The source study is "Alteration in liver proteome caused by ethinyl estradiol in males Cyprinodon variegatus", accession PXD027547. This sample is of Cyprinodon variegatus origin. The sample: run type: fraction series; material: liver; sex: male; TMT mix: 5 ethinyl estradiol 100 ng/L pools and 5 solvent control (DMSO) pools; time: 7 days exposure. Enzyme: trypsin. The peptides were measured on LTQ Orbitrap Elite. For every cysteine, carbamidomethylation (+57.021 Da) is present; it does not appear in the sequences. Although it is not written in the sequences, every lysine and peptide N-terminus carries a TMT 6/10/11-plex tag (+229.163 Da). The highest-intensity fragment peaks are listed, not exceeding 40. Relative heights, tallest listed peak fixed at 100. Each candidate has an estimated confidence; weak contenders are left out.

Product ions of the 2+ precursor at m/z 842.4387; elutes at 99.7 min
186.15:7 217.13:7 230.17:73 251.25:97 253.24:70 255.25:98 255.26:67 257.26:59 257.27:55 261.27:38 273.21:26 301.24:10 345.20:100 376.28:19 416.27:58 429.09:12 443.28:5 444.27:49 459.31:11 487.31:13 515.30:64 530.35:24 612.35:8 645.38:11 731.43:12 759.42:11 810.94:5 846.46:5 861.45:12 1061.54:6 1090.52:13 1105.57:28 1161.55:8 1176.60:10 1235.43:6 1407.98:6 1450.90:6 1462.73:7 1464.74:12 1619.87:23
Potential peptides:
* DVAPFSEDAM(+15.99)K [0.99]
Mods: oxidation on M10
Theoretical neutral mass: 1682.8591 Da
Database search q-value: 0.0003
What each peak is: 230.17 cleaved tag; 345.20 b1; 376.28 y1; 416.27 a2; 444.27 b2; 459.31 y2-CH4SO; 487.31 a3; 515.30 b3; 530.35 y3-CH4SO; 612.35 b4; 645.38 y4-CH4SO; 731.43 a5; 759.42 b5; 846.46 b6; 861.45 y6-CH4SO; 1090.52 b8; 1105.57 y8-CH4SO; 1161.55 b9; 1176.60 y9-CH4SO